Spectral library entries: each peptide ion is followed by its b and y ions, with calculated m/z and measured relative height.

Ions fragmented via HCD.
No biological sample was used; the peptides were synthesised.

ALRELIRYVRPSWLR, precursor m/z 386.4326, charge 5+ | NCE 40
175.1190 / 100 y1,
185.1284 / 4 b2,
288.2030 / 23 y2,
329.6872 / 6 y5++,
341.2296 / 3 b3,
407.7378 / 2 y6++,
411.5719 / 3 y9+++,
449.2666 / 6 y10+++,
457.2720 / 13 y7++,
474.2823 / 22 y3,
486.9612 / 9 y11+++,
529.9755 / 14 y12+++,
538.8036 / 18 y8++,
561.3143 / 21 y4,
583.3562 / 3 b5,
658.3671 / 38 y5,
684.4172 / 4 b11++,
913.5366 / 2 y7

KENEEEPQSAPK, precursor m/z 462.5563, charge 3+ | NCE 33
147.1128 / 19 y1,
244.1656 / 100 y2,
251.1188 / 2 b4++,
258.1448 / 6 b2,
314.1767 / 77 y6++,
315.2027 / 13 y3,
372.1878 / 11 b3,
402.2347 / 47 y4,
501.2303 / 26 b4,
530.2933 / 16 y5,
627.3461 / 59 y6,
630.2729 / 38 b5,
759.3156 / 35 b6

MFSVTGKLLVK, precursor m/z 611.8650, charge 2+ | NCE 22
147.1128 / 36 y1,
246.1812 / 12 y2,
279.1162 / 53 b2,
359.2653 / 7 y3,
366.1482 / 20 b3,
429.2946 / 7 y8++,
465.2166 / 8 b4,
472.3493 / 8 y4,
472.8106 / 81 y9++,
546.3448 / 35 y10++,
566.2643 / 11 b5,
657.4658 / 36 y6,
758.5134 / 72 y7,
857.5818 / 22 y8,
864.4648 / 12 b8,
944.6139 / 100 y9,
977.5488 / 24 b9,
1076.6173 / 36 b10,
1091.6823 / 11 y10

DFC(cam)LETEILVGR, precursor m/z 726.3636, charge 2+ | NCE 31
175.1190 / 27 y1,
232.1404 / 49 y2,
263.1026 / 21 b2,
331.2088 / 23 y3,
423.1333 / 54 b3,
444.2929 / 32 y4,
557.3770 / 25 y5,
686.4196 / 24 y6,
787.4672 / 90 y7,
916.5098 / 100 y8,
1029.5939 / 74 y9,
1189.6245 / 32 y10

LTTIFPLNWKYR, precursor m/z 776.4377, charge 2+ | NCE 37
175.1190 / 8 y1,
215.1390 / 16 b2,
316.1867 / 8 b3,
338.1823 / 7 y2,
440.2454 / 2 y6++,
466.2773 / 5 y3,
488.7718 / 14 y7++,
562.3060 / 4 y8++,
652.3566 / 7 y4,
766.3995 / 13 y5,
879.4835 / 9 y6,
976.5363 / 100 y7,
1123.6047 / 50 y8,
1236.6888 / 11 y9,
1337.7365 / 10 y10

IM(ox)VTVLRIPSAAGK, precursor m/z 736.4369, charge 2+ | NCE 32
147.1128 / 59 y1,
204.1343 / 61 y2,
261.1267 / 89 b2,
275.1714 / 32 y3,
346.2085 / 19 y4,
360.1952 / 22 b3,
433.2405 / 8 y5,
530.2933 / 51 y6,
556.8430 / 8 y11++,
606.3771 / 21 y12++,
679.8948 / 28 y13++,
799.4785 / 21 y8,
829.4964 / 15 b7,
912.5625 / 44 y9,
942.5805 / 18 b8,
1011.6309 / 24 y10,
1112.6786 / 81 y11,
1197.7024 / 11 b11,
1211.7471 / 100 y12,
1268.7395 / 16 b12,
1325.7610 / 13 b13

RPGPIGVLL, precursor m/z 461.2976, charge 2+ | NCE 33
132.1019 / 23 y1,
245.1860 / 25 y2,
254.1611 / 4 b2,
289.6741 / 2 b6++,
339.2083 / 9 b7++,
395.7503 / 2 b8++,
521.3195 / 4 b5,
578.3409 / 45 b6,
677.4093 / 100 b7,
790.4934 / 34 b8

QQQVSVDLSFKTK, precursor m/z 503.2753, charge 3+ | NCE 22
147.1128 / 3 y1,
248.1605 / 2 y2,
257.1244 / 5 b2,
305.6816 / 4 y5++,
362.2236 / 11 y6++,
376.2554 / 1 y3,
385.1830 / 2 b3,
419.7371 / 14 y7++,
469.2713 / 12 y8++,
484.2514 / 6 b4,
512.7873 / 100 y9++,
523.3239 / 7 y4,
562.3215 / 38 y10++,
571.2834 / 5 b5,
610.3559 / 20 y5,
626.3508 / 39 y11++,
670.3519 / 3 b6,
681.3566 / 2 b12++,
690.3801 / 4 y12++,
723.4399 / 6 y6,
785.3788 / 9 b7,
838.4669 / 12 y7,
937.5353 / 2 y8,
1024.5674 / 2 y9

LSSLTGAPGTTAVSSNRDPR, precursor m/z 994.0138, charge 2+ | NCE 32
175.1190 / 4 y1,
272.1717 / 100 y2,
1357.6819 / 3 y13,
1715.8558 / 51 b18

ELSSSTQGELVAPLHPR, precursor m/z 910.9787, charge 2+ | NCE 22
175.1190 / 6 y1,
243.1339 / 4 b2,
272.1717 / 70 y2,
409.2306 / 20 y3,
605.2777 / 2 b6,
619.3674 / 100 y5,
659.3673 / 8 y12++,
690.4045 / 82 y6,
702.8834 / 8 y13++,
733.3363 / 10 b7,
746.3994 / 14 y14++,
789.4730 / 36 y7,
789.9153 / 24 y15++,
846.4574 / 4 y16++,
1031.5996 / 6 y9,
1032.4844 / 10 b10,
1088.6211 / 40 y10,
1131.5529 / 26 b11,
1202.5900 / 24 b12,
1216.6797 / 16 y11,
1317.7274 / 8 y12,
1404.7594 / 6 y13,
1412.7268 / 8 b14,
1549.7856 / 28 b15

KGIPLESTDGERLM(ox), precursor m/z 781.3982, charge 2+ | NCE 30
166.0532 / 10 y1,
186.1237 / 17 b2,
279.1373 / 3 y2,
299.2078 / 100 b3,
396.2605 / 5 b4,
435.2384 / 5 y3,
509.3446 / 8 b5,
621.3025 / 35 y5,
632.2979 / 53 y11++,
638.3872 / 11 b6,
642.3331 / 8 b12++,
688.8400 / 9 y12++,
698.8752 / 3 b13++,
736.3294 / 10 y6,
837.3771 / 8 y7,
924.4091 / 31 y8,
941.4938 / 13 b9,
1053.4517 / 25 y9,
1166.5358 / 13 y10,
1263.5885 / 82 y11,
1433.6941 / 5 y13